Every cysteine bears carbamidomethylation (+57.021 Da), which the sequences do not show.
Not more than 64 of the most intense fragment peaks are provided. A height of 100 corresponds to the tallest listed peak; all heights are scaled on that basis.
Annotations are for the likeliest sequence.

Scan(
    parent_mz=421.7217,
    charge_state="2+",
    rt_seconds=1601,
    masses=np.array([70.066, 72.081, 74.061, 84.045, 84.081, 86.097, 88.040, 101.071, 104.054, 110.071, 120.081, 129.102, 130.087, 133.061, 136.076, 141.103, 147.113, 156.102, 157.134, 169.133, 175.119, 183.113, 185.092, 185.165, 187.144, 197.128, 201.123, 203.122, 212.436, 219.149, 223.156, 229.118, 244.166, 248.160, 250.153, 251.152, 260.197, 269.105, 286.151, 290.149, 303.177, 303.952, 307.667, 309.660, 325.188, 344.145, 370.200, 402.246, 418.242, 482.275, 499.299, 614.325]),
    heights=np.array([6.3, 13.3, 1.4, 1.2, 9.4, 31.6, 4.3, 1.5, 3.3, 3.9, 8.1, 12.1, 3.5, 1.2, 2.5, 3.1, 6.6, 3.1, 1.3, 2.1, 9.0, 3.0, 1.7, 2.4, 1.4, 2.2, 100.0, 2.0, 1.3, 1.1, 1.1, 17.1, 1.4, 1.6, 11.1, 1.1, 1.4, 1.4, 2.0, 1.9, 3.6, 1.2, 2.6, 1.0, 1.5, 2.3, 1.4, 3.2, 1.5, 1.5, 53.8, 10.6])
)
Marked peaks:
mz,ion
175.12,y_1 +R
303.18,y_2 +Q
402.25,y_3 +V
499.30,y_4 +P
250.15,y_4^2
614.33,y_5 +D
307.67,y_5^2
229.12,b_2 +DI
344.15,b_3 +D
286.15,y_2-17
482.28,y_4-17
88.04,a_1
201.12,a_2
169.13,internal PV-28
197.13,internal PV
325.19,internal PVQ
70.07,imm. P
72.08,imm. V
84.05,imm. Q-17
86.10,imm. L/I
101.07,imm. Q
Candidates: {"DIDPVQR": "very high"}
Mods: none
Elemental formula: C35H59N11O13
Error: -0.6 ppm
Protein: Phosphorylase b kinase regulatory subunit beta (Phkb, Q7TSH2)
Protein's organism: Mus musculus
Stretches of unproven order: D1-I2

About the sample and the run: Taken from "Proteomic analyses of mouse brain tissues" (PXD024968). The sample was sourced from Mus musculus. Protein digestion was performed with trypsin. For these measurements the instrument was Q Exactive HF and fragmentation was done by HCD.